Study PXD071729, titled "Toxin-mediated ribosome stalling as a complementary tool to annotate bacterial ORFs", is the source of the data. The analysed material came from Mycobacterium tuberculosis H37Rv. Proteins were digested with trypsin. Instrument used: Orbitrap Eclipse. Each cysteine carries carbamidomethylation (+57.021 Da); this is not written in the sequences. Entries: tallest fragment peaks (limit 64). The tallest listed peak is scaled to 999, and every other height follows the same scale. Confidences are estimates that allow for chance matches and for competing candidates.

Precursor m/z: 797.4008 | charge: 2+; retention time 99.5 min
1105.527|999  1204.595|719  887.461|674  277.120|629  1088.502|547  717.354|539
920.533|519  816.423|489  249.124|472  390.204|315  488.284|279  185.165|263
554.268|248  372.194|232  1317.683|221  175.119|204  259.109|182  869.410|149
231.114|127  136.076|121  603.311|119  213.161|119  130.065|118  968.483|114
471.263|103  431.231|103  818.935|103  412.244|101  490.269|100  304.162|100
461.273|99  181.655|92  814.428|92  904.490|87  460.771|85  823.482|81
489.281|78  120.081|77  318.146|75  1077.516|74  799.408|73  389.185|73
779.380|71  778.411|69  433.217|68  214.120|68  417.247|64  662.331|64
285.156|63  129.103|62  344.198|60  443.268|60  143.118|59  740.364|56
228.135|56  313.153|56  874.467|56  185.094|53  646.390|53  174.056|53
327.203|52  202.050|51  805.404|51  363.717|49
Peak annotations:
y1: 175.119
y2: 304.162
y3: 417.247
y4: 488.284
y5: 603.311
y6: 717.354
y7: 816.423
y8: 887.461
y9: 1105.527
y10: 1204.595
y11: 1317.683
b2: 277.120
b3: 390.204
b2-H2O: 259.109
b3-H2O: 372.194
b4-H2O: 471.263
b9-H2O: 1088.502
a2: 249.124
internal LV-CO: 185.165
internal LV: 213.161
internal VN: 214.120
internal AVN: 285.156
internal VW[+31.9898]: 318.146
internal VW[+31.9898]A: 389.185
internal LVW[+31.9898]: 431.231
immonium F: 120.081
First choice: EFLVW[+31.9898]AVNDAIER (probable)
Modifications: dioxidation on W5
Formula: C72H108N18O23
Monoisotopic mass: 1592.7835 Da
Bonds covered: 11 of 12
Protein match: Probable transcriptional regulatory protein (Possibly TetR-family) (Rv0144, P96821)
Location: 212-224
Stretches of unproven order: E1-F2